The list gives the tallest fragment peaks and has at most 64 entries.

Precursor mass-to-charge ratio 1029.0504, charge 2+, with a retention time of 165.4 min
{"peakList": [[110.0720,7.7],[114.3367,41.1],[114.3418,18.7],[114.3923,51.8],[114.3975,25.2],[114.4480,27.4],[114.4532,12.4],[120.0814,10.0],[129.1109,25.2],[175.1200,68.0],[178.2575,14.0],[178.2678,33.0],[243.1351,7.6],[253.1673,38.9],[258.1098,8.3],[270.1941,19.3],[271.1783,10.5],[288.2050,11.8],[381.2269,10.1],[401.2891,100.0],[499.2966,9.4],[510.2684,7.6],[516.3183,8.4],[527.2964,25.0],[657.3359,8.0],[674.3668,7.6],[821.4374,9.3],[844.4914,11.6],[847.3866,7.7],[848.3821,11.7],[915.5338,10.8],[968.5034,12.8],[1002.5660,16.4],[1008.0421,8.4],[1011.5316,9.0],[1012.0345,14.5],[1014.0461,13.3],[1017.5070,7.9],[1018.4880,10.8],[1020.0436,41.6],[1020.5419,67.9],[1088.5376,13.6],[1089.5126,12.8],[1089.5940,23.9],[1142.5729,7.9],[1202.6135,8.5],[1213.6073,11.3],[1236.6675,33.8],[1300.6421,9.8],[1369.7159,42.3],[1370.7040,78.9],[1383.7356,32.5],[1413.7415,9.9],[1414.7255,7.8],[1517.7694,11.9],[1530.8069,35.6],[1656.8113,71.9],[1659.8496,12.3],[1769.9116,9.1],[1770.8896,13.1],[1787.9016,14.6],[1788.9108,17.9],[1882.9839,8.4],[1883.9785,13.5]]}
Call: LRQEFFFSSASLQDILR
Estimated confidence: almost certain
Intensity explained: 60%
Cleavages seen: 14 of 16
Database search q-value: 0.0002
Protein: Alpha-1,4 glucan phosphorylase (glgP, Q2K488)
Taxon: Rhizobium etli
Precursor neutral mass: 2056.086 Da
Fragment annotation:
- y1, 175.1200
- y2, 288.2050
- y3, 401.2891
- y4, 516.3183
- y7, 844.4914
- y8, 915.5338
- y9, 1002.5660
- y10, 1089.5940
- y11, 1236.6675
- y12, 1383.7356
- y13, 1530.8069
- y14, 1659.8496
- y15, 1787.9016
- b2, 270.1941
- b4, 527.2964
- b5, 674.3668
- b6, 821.4374
- b7, 968.5034
- b9, 1142.5729
- b10, 1213.6073
- b11, 1300.6421
- b14, 1656.8113
- b15, 1769.9116
- b16, 1882.9839
- y2-NH3, 271.1783
- y15-NH3, 1770.8896
- b2-NH3, 253.1673
- b3-NH3, 381.2269
- b4-NH3, 510.2684
- b5-NH3, 657.3359
- precursor-H2O++, 1020.0436
- precursor-NH3++, 1020.5419
- internal-QE, 258.1098
- imm. F, 120.0814
- y15 isotope, 1788.9108
- b16 isotope, 1883.9785

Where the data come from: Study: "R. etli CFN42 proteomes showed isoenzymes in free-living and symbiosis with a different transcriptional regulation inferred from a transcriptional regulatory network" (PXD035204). The sample comes from Rhizobium etli CFN 42. Recorded for this sample: strain: CFN42; material: bacteroids from root nodules; setting: symbiosis with Phaseolus vulgaris; time: 18 days post-inoculation. The digestion used trypsin. MS/MS on LTQ, fragmentation by HCD.